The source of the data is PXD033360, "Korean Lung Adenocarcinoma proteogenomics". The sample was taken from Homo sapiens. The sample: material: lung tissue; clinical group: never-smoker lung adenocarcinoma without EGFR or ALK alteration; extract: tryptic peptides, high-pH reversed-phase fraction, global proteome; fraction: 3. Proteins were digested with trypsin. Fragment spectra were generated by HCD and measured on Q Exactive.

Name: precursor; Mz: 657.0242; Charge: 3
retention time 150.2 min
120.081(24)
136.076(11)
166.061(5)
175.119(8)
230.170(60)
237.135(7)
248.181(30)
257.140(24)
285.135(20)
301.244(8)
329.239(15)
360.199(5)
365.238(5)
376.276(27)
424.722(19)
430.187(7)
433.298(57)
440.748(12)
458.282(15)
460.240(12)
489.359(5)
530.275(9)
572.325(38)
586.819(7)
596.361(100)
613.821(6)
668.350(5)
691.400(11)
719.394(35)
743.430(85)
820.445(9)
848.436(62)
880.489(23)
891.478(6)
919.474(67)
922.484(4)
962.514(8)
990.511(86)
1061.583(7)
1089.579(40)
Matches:
1) [TMT6plex]-VENFEAAVHFYGK[TMT6plex]	firm
Molecular formula: C87[13C]8H139N19[15N]2O24 | Theoretical neutral mass: 1968.0511 Da | Share of listed intensity explained: 88% | Bond coverage: 12 of 12 | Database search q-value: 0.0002 | Residues whose order the peaks leave open: none
Peak identities: 120.081: immonium F, 136.076: immonium Y, 230.170: tag ion, 237.135: internal-VH, 257.140: internal-HF-28, 285.135: internal-HF, 301.244: a1, 329.239: b1, 376.276: y1, 433.298: y2, 440.748: y5(2+), 458.282: b2, 572.325: b3, 596.361: y3, 613.821: b9(2+), 691.400: a4, 719.394: b4, 743.430: y4, 820.445: a5, 848.436: b5, 880.489: y5, 891.478: a6, 919.474: b6, 962.514: a7, 990.511: b7, 1061.583: a8, 1089.579: b8